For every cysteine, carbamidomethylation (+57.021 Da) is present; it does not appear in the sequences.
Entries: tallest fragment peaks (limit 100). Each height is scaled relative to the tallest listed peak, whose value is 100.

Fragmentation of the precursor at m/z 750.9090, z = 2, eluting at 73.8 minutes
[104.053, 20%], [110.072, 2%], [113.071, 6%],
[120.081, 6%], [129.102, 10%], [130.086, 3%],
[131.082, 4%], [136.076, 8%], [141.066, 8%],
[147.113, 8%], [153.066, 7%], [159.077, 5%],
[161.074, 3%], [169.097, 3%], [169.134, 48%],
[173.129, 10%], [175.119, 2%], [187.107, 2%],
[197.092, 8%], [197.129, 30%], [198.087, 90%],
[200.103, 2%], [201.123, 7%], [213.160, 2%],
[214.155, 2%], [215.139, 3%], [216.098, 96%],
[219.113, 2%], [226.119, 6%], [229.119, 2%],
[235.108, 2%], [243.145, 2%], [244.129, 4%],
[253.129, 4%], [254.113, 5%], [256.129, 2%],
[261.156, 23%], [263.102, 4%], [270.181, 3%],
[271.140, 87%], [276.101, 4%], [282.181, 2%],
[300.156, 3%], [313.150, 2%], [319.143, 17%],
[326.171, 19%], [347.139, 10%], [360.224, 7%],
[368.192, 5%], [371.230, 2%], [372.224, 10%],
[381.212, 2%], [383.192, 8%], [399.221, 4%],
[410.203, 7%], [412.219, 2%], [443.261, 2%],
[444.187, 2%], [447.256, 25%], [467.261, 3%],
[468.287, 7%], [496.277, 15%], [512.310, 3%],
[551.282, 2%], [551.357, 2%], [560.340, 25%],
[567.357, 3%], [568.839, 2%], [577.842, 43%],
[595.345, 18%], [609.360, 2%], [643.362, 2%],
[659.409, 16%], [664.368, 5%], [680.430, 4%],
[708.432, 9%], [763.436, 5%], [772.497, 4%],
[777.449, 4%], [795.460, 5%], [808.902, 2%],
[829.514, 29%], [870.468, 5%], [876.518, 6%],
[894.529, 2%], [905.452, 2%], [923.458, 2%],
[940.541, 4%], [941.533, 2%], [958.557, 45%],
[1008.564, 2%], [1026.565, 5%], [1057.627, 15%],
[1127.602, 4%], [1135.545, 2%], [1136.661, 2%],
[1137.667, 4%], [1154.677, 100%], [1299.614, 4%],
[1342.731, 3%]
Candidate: ASGMPVEGLVLSVNK
How sure: 0.99
Molecular formula: C65H113N17O21S
Calculated monoisotopic mass: 1499.8018 Da
Matched intensity: 74%
Backbone bonds with an ion: 13 of 14
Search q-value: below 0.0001
Protein match: Ribosomal protein S1 family protein (MXAN_3559, Q1D6H1)
Position in protein: 157-171
Protein's organism: Myxococcus xanthus
Measured neutral mass: 1499.803 Da
Order not fixed by the main ion series: A1-S2
Ion assignments:
m/z 104.053: immonium M
m/z 129.102: y1-H2O
m/z 130.086: y1-NH3
m/z 131.082: a2
m/z 141.066: b2-H2O
m/z 147.113: y1
m/z 159.077: b2
m/z 169.097: SV-H2O internal
m/z 169.134: PV-CO internal
m/z 173.129: LS-CO internal
m/z 187.107: SV internal
m/z 197.129: PV internal
m/z 198.087: b3-H2O
m/z 201.123: LS internal
m/z 213.160: LV internal
m/z 216.098: b3
m/z 229.119: VE internal
m/z 243.145: y2-H2O
m/z 244.129: y2-NH3
m/z 261.156: y2
m/z 270.181: GLV internal
m/z 276.101: SGM internal
m/z 300.156: EGL internal
m/z 319.143: a4
m/z 326.171: PVE internal
m/z 347.139: b4
m/z 360.224: y3
m/z 383.192: PVEG internal
m/z 399.221: VEGL internal
m/z 444.187: b5
m/z 447.256: y4
m/z 496.277: PVEGL internal
m/z 560.340: y5
m/z 568.839: y11-H2O^2
m/z 577.842: y11^2
m/z 595.345: PVEGLV internal
m/z 643.362: y12^2
m/z 659.409: y6
m/z 772.497: y7
m/z 829.514: y8
m/z 923.458: b10-H2O
m/z 940.541: y9-H2O
m/z 941.533: y9-NH3
m/z 958.557: y9
m/z 1057.627: y10
m/z 1136.661: y11-H2O
m/z 1154.677: y11
m/z 1342.731: y13
Probable co-eluting peptide: FDITGVAQDLAPQK, 2+, precursor 751.90. Ions: b2 263.102, y3 372.224, y4 443.261, y8 870.468, y11 1127.602

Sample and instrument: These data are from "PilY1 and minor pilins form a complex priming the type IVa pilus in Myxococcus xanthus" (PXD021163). Species sampled: Myxococcus xanthus DK 1622. The sample: strain: DK1622 derivative. Proteins were subjected to digestion with trypsin. Instrument used: Q Exactive.